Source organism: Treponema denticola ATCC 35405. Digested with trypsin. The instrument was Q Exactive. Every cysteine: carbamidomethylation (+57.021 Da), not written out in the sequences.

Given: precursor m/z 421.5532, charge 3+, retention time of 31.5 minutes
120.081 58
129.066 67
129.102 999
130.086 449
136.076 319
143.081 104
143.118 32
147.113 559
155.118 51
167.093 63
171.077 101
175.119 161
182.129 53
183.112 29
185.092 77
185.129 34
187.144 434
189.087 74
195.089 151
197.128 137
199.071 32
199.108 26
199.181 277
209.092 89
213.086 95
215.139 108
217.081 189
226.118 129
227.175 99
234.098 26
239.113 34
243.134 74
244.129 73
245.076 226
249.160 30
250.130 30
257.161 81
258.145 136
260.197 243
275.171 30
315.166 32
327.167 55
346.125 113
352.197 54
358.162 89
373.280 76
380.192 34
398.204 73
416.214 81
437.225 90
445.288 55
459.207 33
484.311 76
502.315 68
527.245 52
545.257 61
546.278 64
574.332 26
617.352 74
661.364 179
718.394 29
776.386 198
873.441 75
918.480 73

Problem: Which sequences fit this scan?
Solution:
* TDKAETDELIK - 99%

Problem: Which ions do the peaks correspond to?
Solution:
147.113: y1
260.197: y2
373.280: y3
187.144: y3^2+
617.352: y5
718.394: y6
918.480: y8
217.081: b2
416.214: b4
545.257: b5
129.102: y1-18
130.086: y1-17
484.311: y4-18
199.071: b2-18
327.167: b3-18
398.204: b4-18
527.245: b5-18
189.087: a2
315.166: int(DKA)
346.125: int(ETD)
358.162: int(DEL)
459.207: int(TDEL)

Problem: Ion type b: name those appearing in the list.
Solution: b2, b4 and b5.

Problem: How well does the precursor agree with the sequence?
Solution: The calculated m/z comes out at 421.5540, for an error of -1.9 ppm.